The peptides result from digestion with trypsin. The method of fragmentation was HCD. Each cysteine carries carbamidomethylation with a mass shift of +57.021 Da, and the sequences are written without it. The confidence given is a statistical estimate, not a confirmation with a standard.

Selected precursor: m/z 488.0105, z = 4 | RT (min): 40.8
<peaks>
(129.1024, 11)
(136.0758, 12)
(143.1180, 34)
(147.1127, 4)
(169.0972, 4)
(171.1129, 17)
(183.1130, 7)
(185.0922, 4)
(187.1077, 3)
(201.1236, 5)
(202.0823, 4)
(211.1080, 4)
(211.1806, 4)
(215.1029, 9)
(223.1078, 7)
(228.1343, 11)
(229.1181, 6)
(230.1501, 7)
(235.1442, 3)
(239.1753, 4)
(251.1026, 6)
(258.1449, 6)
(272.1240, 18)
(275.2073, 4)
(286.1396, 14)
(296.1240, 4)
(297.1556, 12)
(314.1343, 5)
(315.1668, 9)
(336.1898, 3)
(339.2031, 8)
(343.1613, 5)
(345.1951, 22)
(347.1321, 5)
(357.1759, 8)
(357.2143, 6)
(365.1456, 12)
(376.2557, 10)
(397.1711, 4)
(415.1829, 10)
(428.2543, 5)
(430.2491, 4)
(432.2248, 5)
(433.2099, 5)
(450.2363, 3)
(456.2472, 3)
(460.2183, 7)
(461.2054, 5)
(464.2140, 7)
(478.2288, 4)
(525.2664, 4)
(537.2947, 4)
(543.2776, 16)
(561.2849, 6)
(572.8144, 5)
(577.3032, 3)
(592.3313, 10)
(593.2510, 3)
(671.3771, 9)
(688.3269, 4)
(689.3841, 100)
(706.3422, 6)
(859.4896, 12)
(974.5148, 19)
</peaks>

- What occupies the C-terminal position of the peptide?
  That is lysine (K).

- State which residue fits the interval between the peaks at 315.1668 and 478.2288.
  Peak-to-peak difference 163.0620; matches tyrosine (Y), residue mass 163.0633.

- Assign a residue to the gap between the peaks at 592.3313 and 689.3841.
  The separation is 97.0528, consistent with proline (P) at residue mass 97.0528.

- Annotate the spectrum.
  129.1024 (y1-H2O) | 136.0758 (imm(Y)) | 143.1180 (internal VA-CO) | 147.1127 (y1) | 171.1129 (internal VA) | 185.0922 (internal PS) | 187.1077 (internal VD-CO) | 201.1236 (internal VE-CO) | 202.0823 (internal NS) | 211.1080 (b2-NH3) | 215.1029 (internal VD) | 223.1078 (internal SY-CO) | 228.1343 (b2) | 229.1181 (internal VE) | 230.1501 (internal TK) | 251.1026 (internal SY) | 272.1240 (internal VDG) | 275.2073 (y2) | 286.1396 (internal AVD) | 296.1240 (internal PSE-H2O) | 297.1556 (b3-H2O) | 314.1343 (internal PSE) | 315.1668 (b3) | 336.1898 (y6-H2O^2) | 343.1613 (internal AVDG) | 345.1951 (y6^2) | 365.1456 (internal NSY) | 376.2557 (y3) | 415.1829 (internal PSET) | 430.2491 (y8^2) | 450.2363 (a4) | 460.2183 (b4-H2O) | 461.2054 (b4-NH3) | 464.2140 (internal NSYV) | 478.2288 (b4) | 537.2947 (y10^2) | 543.2776 (internal PSETK) | 572.8144 (y11^2) | 577.3032 (b5) | 592.3313 (y5) | 671.3771 (y6-H2O) | 688.3269 (b6-H2O) | 689.3841 (y6) | 706.3422 (b6) | 859.4896 (y8) | 974.5148 (y9)

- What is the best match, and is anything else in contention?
  INSYVEVAVDGLPSETKK [0.99]

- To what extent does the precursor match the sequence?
  Taking 488.0111 as the calculated m/z, the error equals -1.2 ppm.

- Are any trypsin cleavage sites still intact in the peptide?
  1; cleavage was missed after K17.